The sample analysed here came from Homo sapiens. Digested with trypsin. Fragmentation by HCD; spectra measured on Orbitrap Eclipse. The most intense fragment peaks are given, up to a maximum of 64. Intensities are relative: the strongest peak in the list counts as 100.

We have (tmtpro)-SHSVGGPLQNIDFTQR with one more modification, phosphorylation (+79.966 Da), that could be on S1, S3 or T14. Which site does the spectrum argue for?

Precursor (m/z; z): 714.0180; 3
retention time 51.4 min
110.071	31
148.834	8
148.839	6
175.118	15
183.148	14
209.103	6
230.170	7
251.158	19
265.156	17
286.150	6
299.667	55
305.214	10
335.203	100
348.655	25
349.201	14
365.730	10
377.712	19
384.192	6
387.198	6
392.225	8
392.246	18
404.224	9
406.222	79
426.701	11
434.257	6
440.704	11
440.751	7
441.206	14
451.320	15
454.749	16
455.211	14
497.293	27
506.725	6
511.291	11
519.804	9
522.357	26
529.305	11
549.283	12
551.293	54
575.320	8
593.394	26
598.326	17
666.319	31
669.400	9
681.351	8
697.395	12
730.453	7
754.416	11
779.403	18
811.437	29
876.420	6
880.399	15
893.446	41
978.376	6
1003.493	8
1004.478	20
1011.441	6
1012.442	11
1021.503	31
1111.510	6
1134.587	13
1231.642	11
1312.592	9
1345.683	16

The modification sits at S3, so the peptide is (tmtpro)-SHS(ph)VGGPLQNIDFTQR. Supporting ion data: b(2)^2 at 265.156, b(1) at 392.246 and b(2) at 529.305. Fit: S3, not S1. Evidence: y(4) at 551.293, y(7) at 893.446 and y(8) at 1021.503. Fits S3. Does not fit T14.

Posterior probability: 99%
Assigned peaks:
175.12	y(1)
404.22	y(3)
551.29	y(4)
666.32	y(5)
779.40	y(6)
893.45	y(7)
1021.50	y(8)
1134.59	y(9)
1231.64	y(10)
1345.68	y(12)
392.25	b(1)
529.31	b(2)
265.16	b(2)^2
348.66	b(3)^2
426.70	b(5)^2
455.21	b(6)^2
286.15	y(2)-NH3
387.20	y(3)-NH3
876.42	y(7)-NH3
1003.49	y(8)-H2O
1004.48	y(8)-NH3
511.29	b(2)-H2O
598.33	b(3)-H3PO4
299.67	b(3)-H3PO4^2
697.40	b(4)-H3PO4
349.20	b(4)-H3PO4^2
754.42	b(5)-H3PO4
377.71	b(5)-H3PO4^2
811.44	b(6)-H3PO4
406.22	b(6)-H3PO4^2
454.75	b(7)-H3PO4^2
575.32	b(9)-H3PO4^2
681.35	int(PLQNID)
110.07	imm H
305.21	intact tag